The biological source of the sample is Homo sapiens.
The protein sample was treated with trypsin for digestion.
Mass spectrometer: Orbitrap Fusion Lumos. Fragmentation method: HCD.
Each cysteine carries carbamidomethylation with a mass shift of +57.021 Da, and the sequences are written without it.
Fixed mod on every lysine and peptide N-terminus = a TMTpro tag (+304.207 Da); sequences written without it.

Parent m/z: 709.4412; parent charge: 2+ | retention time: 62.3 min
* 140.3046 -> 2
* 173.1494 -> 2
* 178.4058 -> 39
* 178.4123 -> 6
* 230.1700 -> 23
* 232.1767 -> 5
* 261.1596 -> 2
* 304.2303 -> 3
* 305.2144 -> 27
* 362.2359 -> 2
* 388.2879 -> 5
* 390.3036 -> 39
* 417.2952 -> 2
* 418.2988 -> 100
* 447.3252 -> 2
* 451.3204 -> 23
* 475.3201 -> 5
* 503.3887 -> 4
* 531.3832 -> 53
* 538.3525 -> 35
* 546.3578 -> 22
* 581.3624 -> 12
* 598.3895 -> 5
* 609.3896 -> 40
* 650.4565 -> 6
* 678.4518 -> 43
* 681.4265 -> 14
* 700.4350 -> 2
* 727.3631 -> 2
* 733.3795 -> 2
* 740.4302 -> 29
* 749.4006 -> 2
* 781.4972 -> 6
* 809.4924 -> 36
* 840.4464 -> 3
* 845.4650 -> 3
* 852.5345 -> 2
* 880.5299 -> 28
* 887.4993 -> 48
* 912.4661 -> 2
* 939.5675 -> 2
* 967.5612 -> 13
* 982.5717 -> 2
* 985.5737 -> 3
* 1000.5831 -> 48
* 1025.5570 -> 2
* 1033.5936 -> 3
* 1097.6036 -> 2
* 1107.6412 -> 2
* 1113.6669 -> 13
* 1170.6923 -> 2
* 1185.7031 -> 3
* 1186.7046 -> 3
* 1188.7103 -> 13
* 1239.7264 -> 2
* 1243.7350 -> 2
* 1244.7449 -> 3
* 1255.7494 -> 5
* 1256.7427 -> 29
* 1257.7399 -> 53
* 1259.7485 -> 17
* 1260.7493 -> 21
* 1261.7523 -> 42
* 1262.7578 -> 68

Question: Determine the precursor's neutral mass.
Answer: 1416.868 Da; that is (m/z − 1.00728) times 2.

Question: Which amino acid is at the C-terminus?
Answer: Lysine (K)

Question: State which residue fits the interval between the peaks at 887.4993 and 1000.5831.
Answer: Peak-to-peak difference 113.0838; matches leucine or isoleucine (L/I), residue mass 113.0841.

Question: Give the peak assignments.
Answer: y_1 at 451.3204, y_2 at 538.3525, y_3 at 609.3896, y_4 at 740.4302, y_5 at 887.4993, y_6 at 1000.5831, b_1 at 418.2988, b_2 at 531.3832, b_3 at 678.4518, b_4 at 809.4924, b_5 at 880.5299, b_6 at 967.5612, y_6-H2O at 982.5717, a_1 at 390.3036, a_2 at 503.3887, a_3 at 650.4565, a_4 at 781.4972, a_5 at 852.5345, a_6 at 939.5675, precursor-H2O++ at 700.4350, int. IF at 261.1596, whole tag at 305.2144

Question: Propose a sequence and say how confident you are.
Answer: IIFMASK [secure, 99%]

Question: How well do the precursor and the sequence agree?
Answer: Since the calculated m/z is 709.4403, the error works out to +1.3 ppm.

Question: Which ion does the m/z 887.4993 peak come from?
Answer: The peak at m/z 887.4993 belongs to y_5, i.e. the last 5 residues (FMASK), charge 1+.